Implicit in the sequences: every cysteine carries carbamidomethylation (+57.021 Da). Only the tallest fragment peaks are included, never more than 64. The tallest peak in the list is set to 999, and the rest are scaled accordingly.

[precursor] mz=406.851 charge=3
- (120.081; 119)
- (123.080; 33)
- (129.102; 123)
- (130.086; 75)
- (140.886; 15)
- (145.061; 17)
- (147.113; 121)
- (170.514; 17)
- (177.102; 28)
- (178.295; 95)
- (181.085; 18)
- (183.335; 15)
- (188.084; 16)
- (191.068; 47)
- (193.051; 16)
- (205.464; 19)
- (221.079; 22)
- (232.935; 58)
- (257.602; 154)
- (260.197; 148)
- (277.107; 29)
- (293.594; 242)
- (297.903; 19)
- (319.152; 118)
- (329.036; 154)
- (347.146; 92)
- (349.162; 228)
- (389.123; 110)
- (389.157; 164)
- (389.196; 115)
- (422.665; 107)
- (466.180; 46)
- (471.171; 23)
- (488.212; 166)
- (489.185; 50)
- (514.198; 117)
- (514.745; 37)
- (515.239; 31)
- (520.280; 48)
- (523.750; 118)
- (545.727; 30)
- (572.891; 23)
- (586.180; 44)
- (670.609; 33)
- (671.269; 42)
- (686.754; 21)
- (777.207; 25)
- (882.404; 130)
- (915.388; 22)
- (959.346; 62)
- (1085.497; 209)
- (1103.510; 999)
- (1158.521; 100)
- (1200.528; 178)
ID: DGFIDLMELK and a calcium ion in place of two protons (+37.947 Da), position not fixed by the fragments
P(correct): 90%
Identified fragments:
1103.510,y9
1085.497,y9-H2O
260.197,y2
882.404,y7-NH3
129.102,y1-H2O
147.113,y1
120.081,Imm-F
523.750,y8++
130.086,y1-NH3
959.346,b8
520.280,y4
586.180,b5
514.745,y8-H2O++
515.239,y8-NH3++
145.061,a2

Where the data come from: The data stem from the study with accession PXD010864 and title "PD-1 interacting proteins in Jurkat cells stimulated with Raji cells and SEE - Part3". Biological source: Homo sapiens. The protein sample was treated with trypsin for digestion. Tandem mass spectra were obtained on Orbitrap Fusion Lumos. Multiply charged fragments may be listed at their singly charged m/z, since the data were charge-deconvoluted.